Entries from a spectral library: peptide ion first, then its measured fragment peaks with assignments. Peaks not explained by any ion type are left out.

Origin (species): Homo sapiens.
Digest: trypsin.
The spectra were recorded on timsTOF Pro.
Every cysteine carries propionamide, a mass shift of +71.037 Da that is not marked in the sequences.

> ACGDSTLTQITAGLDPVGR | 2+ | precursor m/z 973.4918
- 347.104; 126 <internal-CGD>
- 357.179; 316 <internal-AGLD>
- 418.140; 262 <b(4)>
- 428.261; 681 <y(4)>
- 543.290; 493 <y(5)>
- 588.215; 224 <b(6)-H2O>
- 656.373; 153 <y(6)>
- 691.308; 167 <a(7)>
- 701.292; 223 <b(7)-H2O>
- 713.394; 812 <y(7)>
- 719.301; 328 <b(7)>
- 784.431; 464 <y(8)>
- 802.342; 279 <b(8)-H2O>
- 820.351; 215 <b(8)>
- 885.479; 1000 <y(9)>
- 930.407; 123 <b(9)-H2O>
- 948.406; 260 <b(9)>
- 998.560; 549 <y(10)>
- 1061.495; 275 <b(10)>
- 1062.493; 349 <b(10) M+1>
- 1126.619; 329 <y(11)>
- 1227.670; 487 <y(12)>
- 1233.579; 123 <b(12)>
Posterior probability: 99%

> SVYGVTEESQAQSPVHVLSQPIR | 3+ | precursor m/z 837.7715
- 385.262; 105 <y(3)>
- 389.180; 218 <b(4)-H2O>
- 407.198; 239 <b(4)>
- 475.283; 117 <y(8) 2+>
- 488.259; 105 <b(5)-H2O>
- 506.260; 129 <b(5)>
- 672.380; 102 <y(12)-NH3 2+>
- 680.888; 140 <y(12) 2+>
- 716.401; 126 <y(13) 2+>
- 775.734; 353 <y(21) 3+>
- 823.957; 158 <y(15) 2+>
- 831.757; 193 <prec-H2O 3+>
- 847.389; 152 <b(8)-H2O>
- 888.475; 597 <y(16) 2+>
- 953.005; 158 <y(17) 2+>
- 1003.520; 1000 <y(18) 2+>
- 1055.519; 118 <b(20)-NH3 2+>
- 1081.575; 226 <y(20) 2+>
- 1163.088; 376 <y(21) 2+>
Posterior probability: 99%

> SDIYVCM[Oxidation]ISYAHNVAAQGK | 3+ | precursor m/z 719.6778
- 316.151; 530 <b(3)>
- 322.090; 200 <internal-CM[Oxidation]>
- 332.195; 179 <y(3)>
- 403.235; 240 <y(4)>
- 451.220; 174 <a(4)>
- 474.269; 280 <y(5)>
- 479.218; 485 <b(4)>
- 560.277; 154 <b(5)-H2O>
- 573.290; 154 <y(11) 2+>
- 614.625; 159 <y(16) 3+>
- 629.841; 195 <y(12) 2+>
- 687.377; 276 <y(7)>
- 703.348; 196 <y(13) 2+>
- 703.850; 247 <y(13) 2+ M+1>
- 790.371; 1000 <y(14) 2+>
- 807.906; 168 <y(15)-CH4SO 2+>
- 824.435; 364 <y(8)>
- 839.906; 720 <y(15) 2+>
- 889.439; 122 <y(16)-CH4SO 2+>
- 889.939; 146 <y(16)-CH4SO 2+ M+1>
- 895.475; 431 <y(9)>
- 921.439; 446 <y(16) 2+>
- 921.939; 921 <y(16) 2+ M+1>
- 1058.538; 234 <y(10)>
- 1145.567; 232 <y(11)>
Posterior probability: 99%

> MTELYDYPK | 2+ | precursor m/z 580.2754
- 244.167; 474 <y(2)>
- 344.130; 171 <b(3)-H2O>
- 392.184; 194 <internal-LYD>
- 407.233; 233 <y(3)>
- 522.260; 303 <y(4)>
- 685.322; 864 <y(5)>
- 798.400; 1000 <y(6)>
- 909.443; 282 <y(7)-H2O>
- 927.443; 664 <y(7)>
- 1028.493; 906 <y(8)>
Posterior probability: 99%